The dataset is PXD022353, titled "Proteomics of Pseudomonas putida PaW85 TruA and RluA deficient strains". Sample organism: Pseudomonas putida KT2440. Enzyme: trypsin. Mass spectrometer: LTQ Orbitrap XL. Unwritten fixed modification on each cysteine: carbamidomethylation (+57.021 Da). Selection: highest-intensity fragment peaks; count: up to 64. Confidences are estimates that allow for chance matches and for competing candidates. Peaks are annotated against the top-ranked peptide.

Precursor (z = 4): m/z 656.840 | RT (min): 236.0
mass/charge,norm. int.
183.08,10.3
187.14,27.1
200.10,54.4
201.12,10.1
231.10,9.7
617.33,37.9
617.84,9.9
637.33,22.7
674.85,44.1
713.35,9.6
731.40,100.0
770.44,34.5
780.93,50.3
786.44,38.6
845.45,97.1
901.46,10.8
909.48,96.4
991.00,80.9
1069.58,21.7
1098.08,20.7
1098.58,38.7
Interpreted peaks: y10++ at 617.33, y11++ +D at 674.85, y12++ +L at 731.40, y13++ +V at 780.93, y14++ +E at 845.45, y15++ +Q at 909.48, y16++ +Y at 991.00, y18++ +TL at 1098.08, b2+ +AQ at 200.10, b2-NH3+ at 183.08, int(TE) at 231.10, y18++ iso1 at 1098.58
Candidates, best first:
  AQTETLYQEVLDAQKALEDFRR: 0.90
Mods: none
Calculated monoisotopic mass: 2623.3242 Da
Intensity explained: 78%
Bond coverage: 9 of 21
Protein match: Chromosome partitioning protein ParA (PP_0693, Q88Q05)
Position in protein: 514-535
Organism: Pseudomonas putida
Measured neutral mass: 2623.331 Da